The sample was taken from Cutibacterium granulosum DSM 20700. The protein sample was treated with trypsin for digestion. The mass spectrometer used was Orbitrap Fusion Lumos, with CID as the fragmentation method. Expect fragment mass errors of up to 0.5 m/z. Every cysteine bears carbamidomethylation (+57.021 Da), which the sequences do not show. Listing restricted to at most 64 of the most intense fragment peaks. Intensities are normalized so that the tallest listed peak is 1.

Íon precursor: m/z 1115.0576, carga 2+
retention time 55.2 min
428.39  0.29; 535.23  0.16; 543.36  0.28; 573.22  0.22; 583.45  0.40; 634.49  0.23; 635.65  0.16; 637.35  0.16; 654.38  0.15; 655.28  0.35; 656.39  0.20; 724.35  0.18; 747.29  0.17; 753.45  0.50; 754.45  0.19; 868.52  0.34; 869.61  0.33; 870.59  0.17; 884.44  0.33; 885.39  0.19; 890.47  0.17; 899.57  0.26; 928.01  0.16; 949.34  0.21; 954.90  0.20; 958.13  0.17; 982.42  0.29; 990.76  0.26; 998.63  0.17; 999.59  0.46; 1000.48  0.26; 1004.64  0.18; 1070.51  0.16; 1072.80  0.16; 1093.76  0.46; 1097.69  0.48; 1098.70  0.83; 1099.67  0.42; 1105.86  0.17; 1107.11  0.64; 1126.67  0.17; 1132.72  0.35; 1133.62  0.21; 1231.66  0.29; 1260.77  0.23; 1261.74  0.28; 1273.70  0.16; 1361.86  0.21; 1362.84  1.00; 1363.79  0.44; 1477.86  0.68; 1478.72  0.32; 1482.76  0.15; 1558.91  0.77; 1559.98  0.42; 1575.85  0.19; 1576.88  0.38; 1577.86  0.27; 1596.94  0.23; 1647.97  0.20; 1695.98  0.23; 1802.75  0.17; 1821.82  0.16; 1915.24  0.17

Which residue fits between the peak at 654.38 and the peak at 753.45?
The peaks are 99.07 apart, matching valine (V) with residue mass 99.07.

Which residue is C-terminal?
R, arginine.

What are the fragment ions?
y4 = 535.23, y5 +V = 634.49, y7 +HL = 884.44, y8 +N = 998.63, y9 +V = 1097.69, y10 +Y = 1260.77, y11 +T = 1361.86, y13 +VD = 1575.85, y17 2+ = 954.90, b6 = 583.45, b7 +A = 654.38, b8 +V = 753.45, b9 +D = 868.52, b11 +TY = 1132.72, b12 +V = 1231.66, b14 +NH = 1482.76, b17 2+ +LVC = 928.01, b7-NH3 = 637.35, b8 isotope = 754.45, y7 isotope = 885.39, b11 isotope = 1133.62

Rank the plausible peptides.
IHASSSAVDTYVNHLVCSLR
Assignment confidence: 99%
Next best: nothing close

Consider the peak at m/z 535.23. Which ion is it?
m/z 535.23 is y4: the last 4 residues (CSLR), charge 1+.

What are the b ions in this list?
b6, b7, b8, b9, b11, b12, b14 and b17.

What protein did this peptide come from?
Phosphoglucosamine mutase (glmM, U1F6J0), residues 150 to 169.

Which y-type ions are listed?
y4, y5, y7, y8, y9, y10, y11, y13 and y17.